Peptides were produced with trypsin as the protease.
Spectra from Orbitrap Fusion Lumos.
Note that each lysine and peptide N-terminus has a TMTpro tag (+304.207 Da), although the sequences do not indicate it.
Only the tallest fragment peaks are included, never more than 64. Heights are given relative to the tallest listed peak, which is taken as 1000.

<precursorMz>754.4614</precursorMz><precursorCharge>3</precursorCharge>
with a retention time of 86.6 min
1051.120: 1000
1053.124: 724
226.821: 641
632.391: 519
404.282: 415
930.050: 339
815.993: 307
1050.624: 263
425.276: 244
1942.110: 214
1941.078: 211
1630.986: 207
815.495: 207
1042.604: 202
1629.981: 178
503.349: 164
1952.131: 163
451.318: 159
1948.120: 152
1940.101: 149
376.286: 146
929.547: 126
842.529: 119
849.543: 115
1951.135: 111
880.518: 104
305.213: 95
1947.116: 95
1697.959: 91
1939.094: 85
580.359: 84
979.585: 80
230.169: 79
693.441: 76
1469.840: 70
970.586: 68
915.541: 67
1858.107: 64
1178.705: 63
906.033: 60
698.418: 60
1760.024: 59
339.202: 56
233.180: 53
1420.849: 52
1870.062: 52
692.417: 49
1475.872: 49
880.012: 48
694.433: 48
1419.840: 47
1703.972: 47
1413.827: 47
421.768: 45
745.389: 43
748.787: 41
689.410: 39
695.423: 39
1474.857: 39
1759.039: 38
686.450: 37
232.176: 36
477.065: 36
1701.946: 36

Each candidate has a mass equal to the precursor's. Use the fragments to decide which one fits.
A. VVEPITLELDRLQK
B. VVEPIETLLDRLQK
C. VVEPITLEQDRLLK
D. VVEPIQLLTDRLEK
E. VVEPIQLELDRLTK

Best fit: D

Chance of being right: 0.99
Assigned peaks: 451.318 -> y1, 580.359 -> y2, 693.441 -> y3, 849.543 -> y4, 425.276 -> y4++, 1178.705 -> y7, 1419.840 -> y9, 1629.981 -> y11, 815.495 -> y11++, 1759.039 -> y12, 880.012 -> y12++, 1858.107 -> y13, 929.547 -> y13++, 404.282 -> b1, 503.349 -> b2, 632.391 -> b3, 842.529 -> b5, 970.586 -> b6, 906.033 -> b13++, 376.286 -> a1, 748.787 -> p-NH3+++, 339.202 -> int PIQ, 305.213 -> intact tag, 815.993 -> y11++ 13C, 1420.849 -> y9 13C, 1630.986 -> y11 13C